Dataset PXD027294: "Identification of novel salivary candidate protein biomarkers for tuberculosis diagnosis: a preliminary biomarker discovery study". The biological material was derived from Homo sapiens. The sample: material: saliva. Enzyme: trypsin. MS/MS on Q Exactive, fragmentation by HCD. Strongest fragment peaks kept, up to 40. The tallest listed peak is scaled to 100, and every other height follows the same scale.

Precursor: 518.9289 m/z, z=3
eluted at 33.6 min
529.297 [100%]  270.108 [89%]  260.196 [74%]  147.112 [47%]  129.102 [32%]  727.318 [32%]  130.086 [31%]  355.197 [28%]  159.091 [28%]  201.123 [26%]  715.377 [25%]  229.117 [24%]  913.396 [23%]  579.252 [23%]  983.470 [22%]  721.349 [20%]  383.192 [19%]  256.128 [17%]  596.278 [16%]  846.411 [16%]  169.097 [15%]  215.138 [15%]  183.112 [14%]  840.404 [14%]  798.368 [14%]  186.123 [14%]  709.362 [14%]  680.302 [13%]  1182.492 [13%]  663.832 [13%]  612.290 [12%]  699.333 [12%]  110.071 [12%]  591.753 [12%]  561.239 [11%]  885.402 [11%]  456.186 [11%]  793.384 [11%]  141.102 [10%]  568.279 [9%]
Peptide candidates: {"LDASK[Carbamidomethyl]HMWPGDIK": "35%", "IDASK[Carbamidomethyl]HMWPGDIK": "35%"}
The sequence fits with Ile and with Leu.
Measured neutral mass: 1553.765 Da
Marked peaks (top candidate): 110.07 (imm(H)), 129.10 (y(1)-18), 130.09 (y(1)-17), 147.11 (y(1)), 159.09 (imm(W)), 201.12 (a(2)), 229.12 (b(2)), 260.20 (y(2)), 270.11 (int(PGD)), 383.19 (int(PGDI)), 456.19 (int(WPGD)), 529.30 (y(5)), 663.83 (y(11)^2+), 709.36 (b(6)), 715.38 (y(6)), 721.35 (y(12)^2+), 840.40 (b(7)), 846.41 (y(7)), 983.47 (y(8))